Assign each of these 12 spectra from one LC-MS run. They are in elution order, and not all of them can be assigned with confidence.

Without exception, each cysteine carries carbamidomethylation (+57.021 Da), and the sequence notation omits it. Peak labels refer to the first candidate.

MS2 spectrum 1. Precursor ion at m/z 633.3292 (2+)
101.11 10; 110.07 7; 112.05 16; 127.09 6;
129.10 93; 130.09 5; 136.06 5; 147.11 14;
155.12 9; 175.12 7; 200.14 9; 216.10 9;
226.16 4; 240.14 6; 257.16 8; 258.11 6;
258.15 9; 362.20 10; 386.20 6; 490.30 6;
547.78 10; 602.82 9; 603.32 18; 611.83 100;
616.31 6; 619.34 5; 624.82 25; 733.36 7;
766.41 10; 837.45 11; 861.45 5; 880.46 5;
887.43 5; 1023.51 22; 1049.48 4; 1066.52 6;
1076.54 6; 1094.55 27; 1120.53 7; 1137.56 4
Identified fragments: none made
Matches: no peptide assigned
Observed mass: 1264.644 Da

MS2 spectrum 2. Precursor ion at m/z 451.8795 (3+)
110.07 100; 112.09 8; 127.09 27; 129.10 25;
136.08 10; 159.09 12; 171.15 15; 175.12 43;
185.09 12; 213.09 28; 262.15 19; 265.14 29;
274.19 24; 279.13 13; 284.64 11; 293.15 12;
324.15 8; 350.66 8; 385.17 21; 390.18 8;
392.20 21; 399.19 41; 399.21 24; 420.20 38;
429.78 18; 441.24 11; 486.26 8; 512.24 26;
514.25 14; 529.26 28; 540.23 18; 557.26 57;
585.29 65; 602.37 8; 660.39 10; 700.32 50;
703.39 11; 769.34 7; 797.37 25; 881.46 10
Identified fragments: 110.07 = imm H | 112.09 = imm R-NH3 | 136.08 = imm Y | 159.09 = imm W | 175.12 = y1 | 185.09 = int(PD-CO) | 213.09 = int(PD) | 262.15 = y2 | 279.13 = b4 2+ | 284.64 = y4-NH3 2+ | 293.15 = y4 2+ | 324.15 = int(WH) | 350.66 = y5 2+ | 385.17 = b6 2+ | 390.18 = y6-H2O 2+ | 392.20 = a3 | 399.19 = y6 2+ | 399.21 = y3 | 420.20 = b3 | 529.26 = a4 | 540.23 = b4-NH3 | 557.26 = b4 | 585.29 = y4 | 700.32 = y5 | 769.34 = b6 | 797.37 = y6
Matches:
1) [Carbamyl]-RGYHPDWHSR: 0.85
2) none of these: 0.15
PTMs: carbamylation on the N-terminus
Formula: C59H80N22O16
Theoretical neutral mass: 1352.6123 Da
Mass error: +3.2 ppm
Observed mass: 1352.617 Da

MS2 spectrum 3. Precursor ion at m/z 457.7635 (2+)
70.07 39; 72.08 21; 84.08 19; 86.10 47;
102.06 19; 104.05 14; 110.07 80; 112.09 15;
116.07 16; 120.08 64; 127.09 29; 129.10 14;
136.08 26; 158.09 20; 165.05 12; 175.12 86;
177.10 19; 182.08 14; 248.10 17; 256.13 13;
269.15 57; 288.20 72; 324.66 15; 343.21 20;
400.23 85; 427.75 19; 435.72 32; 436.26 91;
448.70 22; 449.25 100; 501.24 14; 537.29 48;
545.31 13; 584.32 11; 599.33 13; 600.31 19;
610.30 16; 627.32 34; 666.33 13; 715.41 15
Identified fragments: 72.08 = imm V | 86.10 = imm L/I | 102.06 = imm E | 112.09 = imm R-NH3 | 158.09 = y1-NH3 | 175.12 = y1 | 288.20 = y2 | 449.25 = precursor-NH3 2+ | 545.31 = y4 | 599.33 = a5 | 610.30 = b5-NH3 | 627.32 = b5 | 715.41 = y6
Matches:
1) [Carbamyl]-RAVQEIR: 0.85
2) none of these: 0.15
PTMs: carbamylation on the N-terminus
Formula: C37H67N15O12
Theoretical neutral mass: 913.5094 Da
Mass error: +3.4 ppm
Observed mass: 913.512 Da

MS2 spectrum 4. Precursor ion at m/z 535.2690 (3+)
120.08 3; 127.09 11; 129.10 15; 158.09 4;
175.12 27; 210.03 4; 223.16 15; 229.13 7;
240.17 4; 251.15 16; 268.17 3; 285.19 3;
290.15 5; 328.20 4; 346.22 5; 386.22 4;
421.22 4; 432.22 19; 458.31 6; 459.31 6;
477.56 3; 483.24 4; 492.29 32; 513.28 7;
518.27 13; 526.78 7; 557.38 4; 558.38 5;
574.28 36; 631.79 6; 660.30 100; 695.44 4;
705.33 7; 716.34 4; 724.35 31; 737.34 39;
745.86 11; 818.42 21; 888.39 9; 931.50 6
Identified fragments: 158.09 = y1-NH3 | 175.12 = y1 | 229.13 = int(K[Carbamyl]G) | 268.17 = b2-NH3 | 285.19 = b2 | 432.22 = y3 | 574.28 = y9 2+ | 631.79 = y10 2+ | 660.30 = y11 2+ | 737.34 = y12-NH3 2+ | 745.86 = y12 2+
Matches:
1) IK[Carbamyl]GDAMREIDQER: 0.55
2) [Carbamyl]-IKGDAMREIDQER: 0.35
These differ only in where the modification sits.
Observed mass: 1602.785 Da

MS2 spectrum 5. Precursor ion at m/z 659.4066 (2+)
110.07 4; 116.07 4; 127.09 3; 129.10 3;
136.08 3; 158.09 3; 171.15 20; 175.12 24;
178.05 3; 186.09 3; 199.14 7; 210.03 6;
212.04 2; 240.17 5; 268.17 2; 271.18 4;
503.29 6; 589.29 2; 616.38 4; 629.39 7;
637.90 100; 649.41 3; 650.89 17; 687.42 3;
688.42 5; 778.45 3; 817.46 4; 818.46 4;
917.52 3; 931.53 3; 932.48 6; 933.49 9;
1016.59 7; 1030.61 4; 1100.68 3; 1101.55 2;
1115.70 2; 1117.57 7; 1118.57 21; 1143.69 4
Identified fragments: 136.08 = imm Y | 158.09 = y1-NH3 | 175.12 = y1 | 268.17 = b2-NH3 | 271.18 = y2-NH3 | 649.41 = y5 | 650.89 = precursor-NH3 2+ | 778.45 = y6 | 917.52 = y7-NH3 | 931.53 = b7 | 1016.59 = y8-NH3 | 1030.61 = b8 | 1115.70 = a9 | 1143.69 = b9
Matches:
1) K[Carbamyl]IVREVYVLR: 0.75
2) [Carbamyl]-KIVREVYVLR: 0.10
3) none of these: 0.15
These differ only in where the modification sits.
Observed mass: 1316.799 Da

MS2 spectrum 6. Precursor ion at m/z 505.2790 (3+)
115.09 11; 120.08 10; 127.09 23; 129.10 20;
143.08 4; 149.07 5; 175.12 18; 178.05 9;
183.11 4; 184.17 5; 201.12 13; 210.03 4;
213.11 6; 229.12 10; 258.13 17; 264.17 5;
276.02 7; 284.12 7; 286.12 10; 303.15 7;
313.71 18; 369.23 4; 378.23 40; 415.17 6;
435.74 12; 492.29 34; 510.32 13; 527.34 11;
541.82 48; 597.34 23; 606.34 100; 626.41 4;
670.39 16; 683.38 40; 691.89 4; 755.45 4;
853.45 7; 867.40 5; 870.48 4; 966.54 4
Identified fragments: 175.12 = y1 | 201.12 = int(EV-CO) | 229.12 = int(EV) | 264.17 = y4 2+ | 286.12 = b2-NH3 | 303.15 = b2 | 313.71 = y5 2+ | 369.23 = y6-H2O 2+ | 378.23 = y6 2+ | 415.17 = b3-NH3 | 435.74 = y7 2+ | 492.29 = y8 2+ | 510.32 = y4-NH3 | 527.34 = y4 | 541.82 = y9 2+ | 597.34 = y10-H2O 2+ | 606.34 = y10 2+ | 626.41 = y5 | 683.38 = y11-NH3 2+ | 691.89 = y11 2+ | 755.45 = y6 | 853.45 = y7-NH3 | 870.48 = y7 | 966.54 = y8-NH3
Matches:
1) MK[Carbamyl]EVLDEVPRVR: 0.55
2) [Carbamyl]-MKEVLDEVPRVR: 0.35
These differ only in where the modification sits.
Observed mass: 1512.815 Da

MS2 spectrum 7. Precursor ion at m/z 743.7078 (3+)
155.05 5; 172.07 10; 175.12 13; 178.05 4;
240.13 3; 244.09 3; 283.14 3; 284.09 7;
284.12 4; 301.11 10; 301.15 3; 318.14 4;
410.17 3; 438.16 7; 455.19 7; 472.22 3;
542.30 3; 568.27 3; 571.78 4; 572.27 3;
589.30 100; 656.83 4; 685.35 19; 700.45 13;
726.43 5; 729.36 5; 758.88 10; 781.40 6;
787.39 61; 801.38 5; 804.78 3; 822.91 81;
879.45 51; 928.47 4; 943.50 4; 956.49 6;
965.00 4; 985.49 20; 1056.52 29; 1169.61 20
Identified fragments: 155.05 = b2-NH3 | 172.07 = b2 | 175.12 = y1 | 244.09 = int(NE) | 283.14 = int(EK[Carbamyl]-H2O) | 284.09 = b3-NH3 | 301.11 = b3 | 301.15 = int(EK[Carbamyl]) | 455.19 = b4-NH3 | 472.22 = b4 | 568.27 = b5-NH3 | 571.78 = y10 2+ | 572.27 = y5-NH3 | 589.30 = y5 | 656.83 = y12 2+ | 685.35 = y13 2+ | 758.88 = y14 2+ | 787.39 = y15 2+ | 801.38 = y7 | 822.91 = y16 2+ | 879.45 = y17 2+ | 956.49 = y18-NH3 2+ | 965.00 = y18 2+
Matches:
1) GNEK[Carbamyl]LAGFGGLGQRPDPSTER: 0.90
PTMs: carbamylation on K4
Formula: C93H149N31O33
Theoretical neutral mass: 2228.0934 Da
Mass error: +3.7 ppm
Observed mass: 2228.102 Da

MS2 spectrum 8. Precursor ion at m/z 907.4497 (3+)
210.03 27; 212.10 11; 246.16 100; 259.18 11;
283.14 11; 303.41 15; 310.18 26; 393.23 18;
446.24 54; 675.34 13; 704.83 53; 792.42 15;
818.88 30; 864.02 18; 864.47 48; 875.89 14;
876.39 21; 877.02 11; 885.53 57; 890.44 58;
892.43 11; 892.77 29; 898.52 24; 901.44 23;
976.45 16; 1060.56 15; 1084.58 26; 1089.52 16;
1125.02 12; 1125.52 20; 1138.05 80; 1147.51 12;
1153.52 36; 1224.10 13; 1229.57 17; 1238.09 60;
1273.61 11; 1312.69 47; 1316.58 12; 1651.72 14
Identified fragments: 246.16 = y2 | 446.24 = y4 | 704.83 = y12 2+ | 818.88 = y14 2+ | 876.39 = y15 2+ | 901.44 = precursor-H2O 3+ | 1084.58 = b10 | 1089.52 = y19-NH3 2+ | 1138.05 = b20 2+ | 1229.57 = b22-NH3 2+ | 1238.09 = b22 2+ | 1273.61 = b23 2+ | 1312.69 = b12
Matches:
1) LNQGLSSRLDLDQFESERAN[Deamidated]AEAR: 0.90
PTMs: deamidation on N20
Formula: C112H182N36O43
Theoretical neutral mass: 2719.3161 Da
Mass error: +4.1 ppm
Observed mass: 2719.327 Da

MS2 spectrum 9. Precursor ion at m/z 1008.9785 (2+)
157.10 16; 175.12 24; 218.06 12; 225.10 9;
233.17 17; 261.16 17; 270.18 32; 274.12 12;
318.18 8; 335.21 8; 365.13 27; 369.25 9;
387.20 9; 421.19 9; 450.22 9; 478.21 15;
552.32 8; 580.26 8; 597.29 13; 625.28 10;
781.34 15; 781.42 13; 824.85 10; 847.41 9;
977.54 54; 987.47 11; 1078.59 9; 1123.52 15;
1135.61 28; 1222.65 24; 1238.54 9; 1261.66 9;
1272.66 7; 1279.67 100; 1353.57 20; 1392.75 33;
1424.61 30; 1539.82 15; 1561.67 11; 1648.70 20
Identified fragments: 157.10 = b1 | 175.12 = y1 | 270.18 = b2 | 369.25 = b3 | 781.34 = y12 2+ | 824.85 = y13 2+ | 847.41 = y6 | 1123.52 = y8 | 1238.54 = y9 | 1353.57 = y10 | 1424.61 = y11 | 1561.67 = y12 | 1648.70 = y13
Matches:
1) [Carbamyl]-ILVSHADDFETQQWER: 0.85
2) none of these: 0.15
PTMs: carbamylation on the N-terminus
Formula: C88H129N25O30
Theoretical neutral mass: 2015.9337 Da
Mass error: +4.3 ppm
Observed mass: 2015.942 Da

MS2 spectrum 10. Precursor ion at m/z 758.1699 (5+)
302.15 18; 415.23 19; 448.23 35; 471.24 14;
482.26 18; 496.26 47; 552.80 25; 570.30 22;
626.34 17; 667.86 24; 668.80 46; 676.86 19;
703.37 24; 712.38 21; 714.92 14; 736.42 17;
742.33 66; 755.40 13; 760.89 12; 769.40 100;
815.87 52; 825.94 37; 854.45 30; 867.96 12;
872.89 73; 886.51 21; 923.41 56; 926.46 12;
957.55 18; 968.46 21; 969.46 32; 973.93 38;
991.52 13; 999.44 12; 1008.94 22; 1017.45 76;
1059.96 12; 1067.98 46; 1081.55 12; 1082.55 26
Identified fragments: 448.23 = y3 | 471.24 = b4 | 496.26 = b9 2+ | 552.80 = b10 2+ | 570.30 = b5 | 626.34 = b11 2+ | 667.86 = b12-H2O 2+ | 668.80 = y10 2+ | 676.86 = b12 2+ | 703.37 = b13-H2O 2+ | 712.38 = b13 2+ | 742.33 = y11 2+ | 760.89 = b14-NH3 2+ | 769.40 = b14 2+ | 815.87 = y12 2+ | 825.94 = b15 2+ | 854.45 = b8 | 872.89 = y13 2+ | 923.41 = y14 2+ | 973.93 = y15 2+ | 991.52 = b9 | 1008.94 = y16-NH3 2+ | 1017.45 = y16 2+ | 1067.98 = y17 2+
Matches:
1) LGYHVAVNHLFTANLTSTTNFFGHYMERDWSR selected as M+2: 0.98
PTMs: none
Formula: C172H246N48O48S
Theoretical neutral mass: 3783.8005 Da
Observed mass: 3785.813 Da (M+2 peak)

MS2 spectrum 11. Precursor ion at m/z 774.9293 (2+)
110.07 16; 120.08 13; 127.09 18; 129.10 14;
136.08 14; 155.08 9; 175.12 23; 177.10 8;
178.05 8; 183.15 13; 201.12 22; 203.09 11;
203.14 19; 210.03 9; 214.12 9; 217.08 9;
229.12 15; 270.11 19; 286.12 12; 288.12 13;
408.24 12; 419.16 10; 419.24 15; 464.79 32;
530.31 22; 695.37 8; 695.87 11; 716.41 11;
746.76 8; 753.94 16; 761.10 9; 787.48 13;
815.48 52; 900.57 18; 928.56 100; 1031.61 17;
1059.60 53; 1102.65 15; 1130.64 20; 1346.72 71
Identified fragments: 136.08 = imm Y | 201.12 = int(LS) | 203.09 = int(MA) | 203.14 = y2 | 217.08 = int(TD) | 229.12 = int(DL) | 270.11 = int(ATD-H2O) | 288.12 = int(ATD) | 408.24 = b7 2+ | 419.16 = int(MATD) | 419.24 = b3 | 464.79 = b8 2+ | 530.31 = b9 2+ | 716.41 = b6 | 787.48 = a7 | 815.48 = b7 | 900.57 = a8 | 928.56 = b8 | 1031.61 = a9 | 1059.60 = b9 | 1102.65 = a10 | 1130.64 = b10 | 1346.72 = b12
Matches:
1) VYRPLSVLMATDLA: 0.99
PTMs: none
Formula: C70H117N17O20S
Theoretical neutral mass: 1547.8382 Da
Mass error: +3.8 ppm
Observed mass: 1547.844 Da

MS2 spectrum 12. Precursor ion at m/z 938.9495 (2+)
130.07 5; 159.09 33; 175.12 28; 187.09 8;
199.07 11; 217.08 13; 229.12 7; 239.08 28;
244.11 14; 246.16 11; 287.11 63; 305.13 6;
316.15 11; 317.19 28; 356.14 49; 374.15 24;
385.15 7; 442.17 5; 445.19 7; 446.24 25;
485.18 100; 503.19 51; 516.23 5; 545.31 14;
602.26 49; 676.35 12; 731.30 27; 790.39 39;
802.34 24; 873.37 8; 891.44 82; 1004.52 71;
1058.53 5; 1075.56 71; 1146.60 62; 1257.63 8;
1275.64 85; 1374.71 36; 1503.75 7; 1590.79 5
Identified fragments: 159.09 = imm W | 175.12 = y1 | 199.07 = int(SE-H2O) | 217.08 = int(SE) | 229.12 = int(EV) | 246.16 = y2 | 287.11 = b2 | 316.15 = int(SEV) | 317.19 = y3 | 356.14 = b3-H2O | 374.15 = b3 | 445.19 = int(SEVE) | 446.24 = y4 | 485.18 = b4-H2O | 503.19 = b4 | 545.31 = y5 | 602.26 = b5 | 676.35 = y6 | 731.30 = b6 | 790.39 = y7 | 802.34 = b7 | 891.44 = y8 | 1004.52 = y9 | 1058.53 = y10-NH3 | 1075.56 = y10 | 1146.60 = y11 | 1257.63 = y12-H2O | 1275.64 = y12 | 1374.71 = y13 | 1503.75 = y14 | 1590.79 = y15
Matches:
1) [Carbamyl]-GWSEVEAALTNMVEAAR: 0.90
PTMs: carbamylation on the N-terminus
Formula: C79H125N23O28S
Theoretical neutral mass: 1875.8785 Da
Mass error: +3.2 ppm
Observed mass: 1875.884 Da

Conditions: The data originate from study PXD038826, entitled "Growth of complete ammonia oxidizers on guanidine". The sample originates from Candidatus Nitrospira inopinata. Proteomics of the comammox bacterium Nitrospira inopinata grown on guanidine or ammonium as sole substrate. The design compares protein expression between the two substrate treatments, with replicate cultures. The protease used was trypsin. Peptides were fragmented with HCD and the spectra were recorded on Q Exactive HF.